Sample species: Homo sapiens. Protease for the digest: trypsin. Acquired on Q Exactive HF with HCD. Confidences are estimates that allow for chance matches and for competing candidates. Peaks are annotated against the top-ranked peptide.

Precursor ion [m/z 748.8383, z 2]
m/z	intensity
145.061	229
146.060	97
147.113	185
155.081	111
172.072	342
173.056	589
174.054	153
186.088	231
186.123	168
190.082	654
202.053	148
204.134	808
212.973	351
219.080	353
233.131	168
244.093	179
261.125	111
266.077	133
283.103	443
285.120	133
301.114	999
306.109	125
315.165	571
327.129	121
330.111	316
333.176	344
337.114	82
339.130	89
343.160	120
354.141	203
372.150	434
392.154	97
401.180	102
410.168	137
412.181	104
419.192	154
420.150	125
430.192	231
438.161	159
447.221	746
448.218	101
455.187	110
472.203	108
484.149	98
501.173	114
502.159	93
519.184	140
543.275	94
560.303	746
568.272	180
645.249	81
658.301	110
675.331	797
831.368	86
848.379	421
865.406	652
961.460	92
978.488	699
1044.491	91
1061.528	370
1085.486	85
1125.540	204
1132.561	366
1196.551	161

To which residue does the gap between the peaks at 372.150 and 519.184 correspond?
A difference of 147.034 is observed; it matches methionine (M) with oxidation, residue mass 147.035.

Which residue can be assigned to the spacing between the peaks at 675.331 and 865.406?
The difference is 190.075, which corresponds to tryptophan (W) with oxidation to kynurenine, residue mass 190.074.

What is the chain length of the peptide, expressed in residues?
It has 13 residues.

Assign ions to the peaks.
{"147.113": "y(1)", "204.134": "y(2)", "333.176": "y(3)", "447.221": "y(4)", "560.303": "y(5)", "675.331": "y(6)", "865.406": "y(7)", "978.488": "y(8)", "1196.551": "y(10)", "173.056": "b(2)", "301.114": "b(3)", "372.150": "b(4)", "519.184": "b(5)", "186.123": "y(2)-H2O", "315.165": "y(3)-H2O", "430.192": "y(4)-NH3", "543.275": "y(5)-NH3", "658.301": "y(6)-NH3", "848.379": "y(7)-NH3", "961.460": "y(8)-NH3", "1061.528": "y(9)-CH4SO", "1132.561": "y(10)-CH4SO", "283.103": "b(3)-H2O", "354.141": "b(4)-H2O", "455.187": "b(5)-CH4SO", "501.173": "b(5)-H2O", "502.159": "b(5)-NH3", "568.272": "b(6)-CH4SO", "145.061": "a(2)", "186.088": "GQ internal", "219.080": "AM[Oxidation] internal", "233.131": "M[Oxidation]L-CO internal", "244.093": "NE internal", "261.125": "M[Oxidation]L internal", "306.109": "W[Trp->Kynurenin]D internal", "343.160": "DLN internal", "419.192": "LW[Trp->Kynurenin]D internal", "472.203": "DLNE internal"}

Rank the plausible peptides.
DGQAM[Oxidation]LW[Trp->Kynurenin]DLNEGK - 0.90

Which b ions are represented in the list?
b2, b3, b4 and b5.